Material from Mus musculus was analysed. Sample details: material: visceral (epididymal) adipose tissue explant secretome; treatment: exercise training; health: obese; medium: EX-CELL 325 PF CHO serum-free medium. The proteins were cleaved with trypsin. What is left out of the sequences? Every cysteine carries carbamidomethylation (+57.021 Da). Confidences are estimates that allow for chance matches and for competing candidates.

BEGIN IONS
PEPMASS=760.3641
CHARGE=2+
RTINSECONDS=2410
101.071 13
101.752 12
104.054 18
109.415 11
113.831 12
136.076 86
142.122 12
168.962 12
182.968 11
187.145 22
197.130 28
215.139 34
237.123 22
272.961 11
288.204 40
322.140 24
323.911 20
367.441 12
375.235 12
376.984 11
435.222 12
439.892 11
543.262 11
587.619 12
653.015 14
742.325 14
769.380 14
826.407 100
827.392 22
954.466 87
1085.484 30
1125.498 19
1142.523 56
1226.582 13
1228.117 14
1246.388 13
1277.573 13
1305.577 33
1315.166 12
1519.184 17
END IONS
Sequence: ITYGMQGSSGYSLR
How sure: confident, 99%
Alternatives: none
Elemental formula: C65H102N18O22S; Monoisotopic mass: 1518.7137 Da; Precursor mass error: -0.0 ppm; Matched intensity: 65%; Bond coverage: 8 of 13; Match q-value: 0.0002; Protein: Plasma kallikrein (Klkb1, P26262); Residues: 360-373
Assigned peaks: [(101.071, "immonium Q"), (104.054, "immonium M"), (136.076, "immonium Y"), (187.145, "a2"), (197.130, "b2-H2O"), (215.139, "b2"), (288.204, "y2"), (322.140, "int. TYG"), (375.235, "y3"), (435.222, "b4"), (543.262, "y10++"), (769.380, "y7"), (826.407, "y8"), (954.466, "y9"), (1125.498, "y11-NH3"), (1142.523, "y11"), (1305.577, "y12")]